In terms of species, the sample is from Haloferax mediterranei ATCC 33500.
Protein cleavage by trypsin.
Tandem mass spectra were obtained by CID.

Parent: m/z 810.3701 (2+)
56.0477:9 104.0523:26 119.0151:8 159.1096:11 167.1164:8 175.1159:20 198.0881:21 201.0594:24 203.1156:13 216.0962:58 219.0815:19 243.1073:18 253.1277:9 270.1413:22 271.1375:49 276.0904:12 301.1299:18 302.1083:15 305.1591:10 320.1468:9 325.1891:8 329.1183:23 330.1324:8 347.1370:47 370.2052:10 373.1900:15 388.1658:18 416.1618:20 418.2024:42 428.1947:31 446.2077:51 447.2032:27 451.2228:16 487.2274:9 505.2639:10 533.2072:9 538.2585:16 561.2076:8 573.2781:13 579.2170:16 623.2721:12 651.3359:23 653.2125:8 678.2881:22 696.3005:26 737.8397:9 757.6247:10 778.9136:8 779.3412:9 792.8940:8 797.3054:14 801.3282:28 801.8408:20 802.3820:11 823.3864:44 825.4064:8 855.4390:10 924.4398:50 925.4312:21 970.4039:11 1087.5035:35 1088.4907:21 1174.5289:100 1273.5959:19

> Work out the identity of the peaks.
y(1) +R = 175.1159; y(3) +FE = 451.2228; y(4) +S = 538.2585; y(5) +I = 651.3359; y(7) +GD = 823.3864; y(8) +T = 924.4398; y(9) +Y = 1087.5035; y(10) +S = 1174.5289; y(11) +V = 1273.5959; b(3) +AGS = 216.0962; b(4) +M = 347.1370; b(5) +V = 446.2077; b(7) +SY = 696.3005; y(13)-17^2 = 737.8397; b(3)-18 = 198.0881; b(5)-18 = 428.1947; b(7)-18 = 678.2881; b(8)-18 = 779.3412; prec-17^2 = 801.8408; M immonium = 104.0523

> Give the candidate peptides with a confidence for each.
#1 AGSMVSYTGDISFER	almost certain

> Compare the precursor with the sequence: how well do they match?
We calculate m/z 810.3721, so the error is -2.5 ppm.